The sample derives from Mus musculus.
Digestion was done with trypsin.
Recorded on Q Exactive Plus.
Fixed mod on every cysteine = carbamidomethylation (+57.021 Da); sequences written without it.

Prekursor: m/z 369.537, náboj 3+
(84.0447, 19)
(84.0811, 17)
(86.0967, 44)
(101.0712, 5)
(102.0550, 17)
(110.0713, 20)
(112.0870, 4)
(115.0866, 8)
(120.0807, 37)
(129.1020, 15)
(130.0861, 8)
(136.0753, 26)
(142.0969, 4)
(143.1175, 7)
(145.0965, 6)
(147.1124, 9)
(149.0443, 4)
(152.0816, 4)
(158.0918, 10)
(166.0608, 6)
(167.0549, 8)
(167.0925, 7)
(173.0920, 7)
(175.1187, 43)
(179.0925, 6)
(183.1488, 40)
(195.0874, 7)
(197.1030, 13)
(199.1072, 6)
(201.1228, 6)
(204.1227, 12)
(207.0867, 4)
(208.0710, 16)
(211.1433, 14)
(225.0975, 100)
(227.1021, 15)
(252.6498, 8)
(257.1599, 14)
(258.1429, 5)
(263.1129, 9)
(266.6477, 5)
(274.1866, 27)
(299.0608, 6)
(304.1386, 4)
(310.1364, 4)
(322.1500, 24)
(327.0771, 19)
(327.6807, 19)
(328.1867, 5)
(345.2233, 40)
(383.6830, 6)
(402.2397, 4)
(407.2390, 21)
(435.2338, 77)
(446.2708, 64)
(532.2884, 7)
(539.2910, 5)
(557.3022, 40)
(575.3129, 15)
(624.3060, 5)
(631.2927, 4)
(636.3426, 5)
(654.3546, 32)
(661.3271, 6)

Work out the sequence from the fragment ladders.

The precursor has m/z 369.537 and charge 3+, which gives a neutral mass of 1105.589 Da.

The y ladder begins at 19.018 (water plus a proton) and is read from the C-terminus:
y1 175.1187: +156.1009 = R
y2 274.1866: +99.0679 = V
y3 345.2233: +71.0367 = A
y4 446.2708: +101.0475 = T
y5 575.3129: +129.0421 = E
Step from the last y ion to MH+: 531.28 = an unread stretch

Reading from the N-terminal end, the b series starts at a proton (1.007):
b2 225.0975: +224.0902 = a gap consistent with H + S
b3 322.1500: +97.0525 = P
b4 435.2338: +113.0838 = L/I
b5 532.2884: +97.0546 = P
b6 661.3271: +129.0387 = E

That gives <224.0902>PLPETAVR; these steps do not settle the rest. L stands for leucine or isoleucine, which have the same mass.

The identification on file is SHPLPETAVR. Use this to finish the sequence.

224.0902 = SH (calculated 224.091)
Total: 1105.588 Da calculated, 1105.589 Da from the precursor.

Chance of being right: 99%
Fragment annotation: b2 at 225.0975, b4 at 435.2338, y4 at 446.2708, Imm-L/I at 86.0967, y1 at 175.1187, y5-H2O at 557.3022, y3 at 345.2233, PL-CO internal at 183.1488, y6-H2O at 654.3546, y2 at 274.1866, b3 at 322.1500, a4 at 407.2390, Imm-H at 110.0713, Imm-E-H2O at 84.0447, y6-H2O 2+ at 327.6807, Imm-E at 102.0550, PE internal at 227.1021, y5 at 575.3129, y2-NH3 at 257.1599, PL internal at 211.1433, a2 at 197.1030, y1-NH3 at 158.0918, b5 at 532.2884, TA internal at 173.0920, TA-CO internal at 145.0965, b6 at 661.3271, PE-CO internal at 199.1072, b5 2+ at 266.6477, b2-H2O at 207.0867, b3-H2O at 304.1386, Imm-R-NH3 at 112.0870